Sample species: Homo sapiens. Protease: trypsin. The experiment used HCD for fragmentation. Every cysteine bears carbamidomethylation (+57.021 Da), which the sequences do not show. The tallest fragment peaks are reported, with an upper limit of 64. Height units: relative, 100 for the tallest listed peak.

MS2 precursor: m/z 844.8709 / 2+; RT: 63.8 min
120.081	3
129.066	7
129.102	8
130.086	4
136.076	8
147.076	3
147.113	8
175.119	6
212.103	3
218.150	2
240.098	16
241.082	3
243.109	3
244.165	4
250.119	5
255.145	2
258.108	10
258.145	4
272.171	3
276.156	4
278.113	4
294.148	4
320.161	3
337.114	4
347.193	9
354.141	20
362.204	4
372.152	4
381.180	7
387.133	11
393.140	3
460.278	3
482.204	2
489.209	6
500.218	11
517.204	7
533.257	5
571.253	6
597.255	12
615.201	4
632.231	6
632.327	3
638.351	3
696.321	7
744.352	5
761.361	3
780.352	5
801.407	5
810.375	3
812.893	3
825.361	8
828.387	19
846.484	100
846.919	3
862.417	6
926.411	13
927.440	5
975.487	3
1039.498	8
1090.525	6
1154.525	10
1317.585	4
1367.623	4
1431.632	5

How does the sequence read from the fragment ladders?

The 2+ precursor at m/z 844.8709 corresponds to a neutral mass of 1687.727 Da.

The y series is read from the C-terminus and starts from water plus a proton (19.018):
y1 147.113: +128.095 = K
y2 294.148: +147.035 = M(+15.99)
y3 381.180: +87.032 = S
y5 597.255: +216.075 = perhaps D + T, or E + S (order unknown)
y6 696.321: +99.066 = V
y7 825.361: +129.040 = E
y8 926.411: +101.050 = T
y9 1039.498: +113.087 = L/I
y10 1154.525: +115.027 = D
y11 1317.585: +163.060 = Y
y12 1431.632: +114.047 = N
Last y ion to MH+: 257.10 = perhaps A + W, or C(+57.02) + P, or E + Q (order unknown)

Reading the b ions from the N-terminus, with a proton (1.007) as the start:
b2 258.108: +257.101 = perhaps A + W, or C(+57.02) + P, or E + Q (order unknown)
b3 372.152: +114.044 = N

The steps fix [257.101 Da]NYDLTEV[216.075 Da]SM[Oxidation]K, where a mass stands for residues that they leave open. L stands for leucine or isoleucine, which have the same mass.

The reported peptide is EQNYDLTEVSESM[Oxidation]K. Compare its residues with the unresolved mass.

257.101: EQ, 257.101 by calculation
216.075: SE, 216.075 by calculation
Total: 1687.725 Da calculated, 1687.727 Da from the precursor.

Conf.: 99%
Explained peaks: 354.141 [b3-H2O], 240.098 [b2-H2O], 926.411 [y8], 597.255 [y5], 1154.525 [y10], 258.108 [b2], 147.113 [y1], 136.076 [imm Y], 1039.498 [y9], 825.361 [y7], 129.102 [y1-H2O], 696.321 [y6], 517.204 [b4-H2O], 381.180 [y3], 862.417 [y8-CH4SO], 1090.525 [y10-CH4SO], 632.231 [b5-H2O], 1431.632 [y12], 780.352 [y13++], 533.257 [y5-CH4SO], 372.152 [b3], 130.086 [y1-NH3], 1317.585 [y11], 294.148 [y2], 393.140 [int(NYD)], 632.327 [y6-CH4SO], 241.082 [b2-NH3]